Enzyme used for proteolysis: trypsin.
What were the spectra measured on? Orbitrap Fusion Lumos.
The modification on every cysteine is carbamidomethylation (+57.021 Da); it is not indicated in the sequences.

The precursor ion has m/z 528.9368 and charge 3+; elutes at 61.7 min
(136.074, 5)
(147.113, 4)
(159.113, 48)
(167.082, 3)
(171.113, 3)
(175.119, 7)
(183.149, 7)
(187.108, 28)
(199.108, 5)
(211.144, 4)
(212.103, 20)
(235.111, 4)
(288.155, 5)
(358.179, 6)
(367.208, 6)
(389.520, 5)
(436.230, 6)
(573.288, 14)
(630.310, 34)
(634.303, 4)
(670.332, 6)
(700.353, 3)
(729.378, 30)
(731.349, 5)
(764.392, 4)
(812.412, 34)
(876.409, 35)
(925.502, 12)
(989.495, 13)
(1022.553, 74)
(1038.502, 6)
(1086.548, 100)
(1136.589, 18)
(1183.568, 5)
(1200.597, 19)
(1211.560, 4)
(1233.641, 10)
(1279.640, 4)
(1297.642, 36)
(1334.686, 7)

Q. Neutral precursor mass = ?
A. Taking the proton mass 1.00728 off the m/z and then multiplying by 3 gives 1583.789 Da.

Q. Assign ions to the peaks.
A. 159.11 (a2), 171.11 (internal TP-CO), 175.12 (y1), 183.15 (internal PL-CO), 187.11 (b2), 199.11 (internal TP), 211.14 (internal PL), 212.10 (internal PN), 288.16 (b3), 358.18 (internal PLM[Oxidation]), 436.23 (y3), 573.29 (y4), 630.31 (y5), 729.38 (y6), 812.41 (y7-CH4SO), 876.41 (y7), 925.50 (y8-CH4SO), 989.50 (y8), 1022.55 (y9-CH4SO), 1086.55 (y9), 1136.59 (y10-CH4SO), 1183.57 (y10-NH3), 1200.60 (y10), 1233.64 (y11-CH4SO), 1297.64 (y11), 1334.69 (y12-CH4SO)

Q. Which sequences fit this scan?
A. SVTPNPLM[Oxidation]VGHNFR
ID confidence: 0.99

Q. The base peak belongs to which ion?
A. m/z 1086.548 is identified as y9, representing the last 9 residues (PLMVGHNFR), charge 1+.

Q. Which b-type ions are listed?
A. b2 and b3.

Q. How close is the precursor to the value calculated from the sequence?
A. By calculation the m/z is 528.9366, which means an error of +0.5 ppm.